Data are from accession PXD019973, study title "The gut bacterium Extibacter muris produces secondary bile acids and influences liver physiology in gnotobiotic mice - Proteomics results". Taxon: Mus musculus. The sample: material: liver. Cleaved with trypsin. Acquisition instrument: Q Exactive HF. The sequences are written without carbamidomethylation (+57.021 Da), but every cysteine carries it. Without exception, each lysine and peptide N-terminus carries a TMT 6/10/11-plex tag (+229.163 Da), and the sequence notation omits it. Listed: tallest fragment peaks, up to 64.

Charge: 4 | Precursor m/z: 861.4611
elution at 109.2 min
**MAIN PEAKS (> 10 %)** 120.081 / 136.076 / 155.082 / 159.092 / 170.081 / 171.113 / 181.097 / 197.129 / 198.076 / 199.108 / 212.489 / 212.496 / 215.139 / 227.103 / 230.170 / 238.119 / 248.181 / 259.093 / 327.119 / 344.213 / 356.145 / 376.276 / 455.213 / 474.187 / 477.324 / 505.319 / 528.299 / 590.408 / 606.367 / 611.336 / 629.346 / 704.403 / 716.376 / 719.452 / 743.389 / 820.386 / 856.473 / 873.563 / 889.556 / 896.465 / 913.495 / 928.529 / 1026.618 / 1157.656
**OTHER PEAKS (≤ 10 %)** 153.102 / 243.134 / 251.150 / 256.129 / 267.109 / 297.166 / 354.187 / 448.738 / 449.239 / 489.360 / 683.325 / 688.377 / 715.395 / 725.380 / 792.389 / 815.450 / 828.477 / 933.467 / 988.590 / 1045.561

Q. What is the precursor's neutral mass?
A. By the relation M = (m/z − 1.00728) × 4, M is 3441.815 Da.

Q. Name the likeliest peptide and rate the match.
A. NPSTNLGPTLEPEEVVEHLMHGILTEK [almost certain, 99%]

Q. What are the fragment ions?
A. 230.170 -> whole tag; 743.389 -> b5; 376.276 -> y1; 913.495 -> b7; 344.213 -> b1; 856.473 -> b6; 889.556 -> y6; 356.145 -> internal EPE; 238.119 -> internal GPT-18; 719.452 -> y4; 606.367 -> y3; 1026.618 -> y7; 629.346 -> b4; 1157.656 -> y8; 528.299 -> b3; 455.213 -> internal PEEV; 505.319 -> y2; 704.403 -> y10^2; 611.336 -> b4-18; 896.465 -> b7-17; 256.129 -> internal GPT; 715.395 -> a5; 683.325 -> internal PEEVVE; 828.477 -> a6; 1045.561 -> y16^2; 725.380 -> b5-18

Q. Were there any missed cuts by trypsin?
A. None were missed.

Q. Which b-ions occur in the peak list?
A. b1, b3, b4, b5, b6 and b7.

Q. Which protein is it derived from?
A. Estradiol 17-beta-dehydrogenase 11 (Hsd17b11, Q9EQ06), residues 228 to 254.